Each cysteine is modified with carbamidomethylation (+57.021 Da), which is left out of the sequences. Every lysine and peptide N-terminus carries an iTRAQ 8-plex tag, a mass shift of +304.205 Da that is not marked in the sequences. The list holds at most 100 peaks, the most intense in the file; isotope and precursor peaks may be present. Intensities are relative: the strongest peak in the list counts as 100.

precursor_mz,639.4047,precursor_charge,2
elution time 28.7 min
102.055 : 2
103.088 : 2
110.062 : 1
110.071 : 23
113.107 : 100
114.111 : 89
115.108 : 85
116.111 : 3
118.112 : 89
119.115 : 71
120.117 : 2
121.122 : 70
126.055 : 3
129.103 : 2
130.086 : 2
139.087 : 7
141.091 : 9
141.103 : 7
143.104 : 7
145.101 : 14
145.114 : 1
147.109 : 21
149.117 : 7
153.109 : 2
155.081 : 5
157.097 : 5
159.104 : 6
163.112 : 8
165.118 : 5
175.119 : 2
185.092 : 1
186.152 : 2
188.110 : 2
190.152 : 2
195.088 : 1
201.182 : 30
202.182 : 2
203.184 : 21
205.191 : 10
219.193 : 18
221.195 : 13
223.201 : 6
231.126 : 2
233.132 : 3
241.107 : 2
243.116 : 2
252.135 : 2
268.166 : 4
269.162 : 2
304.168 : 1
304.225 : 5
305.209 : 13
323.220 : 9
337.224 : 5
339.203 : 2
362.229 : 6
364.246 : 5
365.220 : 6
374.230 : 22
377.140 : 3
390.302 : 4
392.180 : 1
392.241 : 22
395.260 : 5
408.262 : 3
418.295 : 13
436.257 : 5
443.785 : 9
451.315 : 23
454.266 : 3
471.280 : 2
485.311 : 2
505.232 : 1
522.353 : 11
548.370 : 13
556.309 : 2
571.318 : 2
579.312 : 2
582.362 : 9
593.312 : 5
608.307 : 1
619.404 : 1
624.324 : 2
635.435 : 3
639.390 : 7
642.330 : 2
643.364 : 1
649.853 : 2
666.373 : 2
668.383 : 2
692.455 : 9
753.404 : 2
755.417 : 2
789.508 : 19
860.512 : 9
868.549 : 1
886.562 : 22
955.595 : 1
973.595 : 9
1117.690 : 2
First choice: SPPGLAK (0.99)
PTMs: only the fixed ones; Formula: C44[13C]14H100N14[15N]2O15; Calculated mass: 1276.7964 Da; Error: -1.2 ppm; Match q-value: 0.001; Measured neutral mass: 1276.795 Da
Ion assignments:
tag reporter 113.107
tag reporter 114.111
tag reporter 118.112
tag reporter 115.108
tag reporter 119.115
tag reporter 121.122
y1 451.315
b1 392.241
y6 886.562
y5 789.508
intact tag 305.209
y2 522.353
y6(2+) 443.785
y4 692.455
y5(2+) 395.260
a1 364.246
internal-PGL 268.166
y3 635.435
tag reporter 116.111
internal-PPG 252.135
b2-H2O 471.280
tag reporter 120.117
b4 643.364

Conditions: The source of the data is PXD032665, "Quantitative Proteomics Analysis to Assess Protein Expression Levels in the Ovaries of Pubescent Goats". The sample under study is from Capra hircus. The sample: strain: Anhui white goat; material: ovary; itraq mix: prepubertal and pubertal ovaries. The protein sample was treated with trypsin for digestion. Tandem mass spectra were obtained on Q Exactive HF.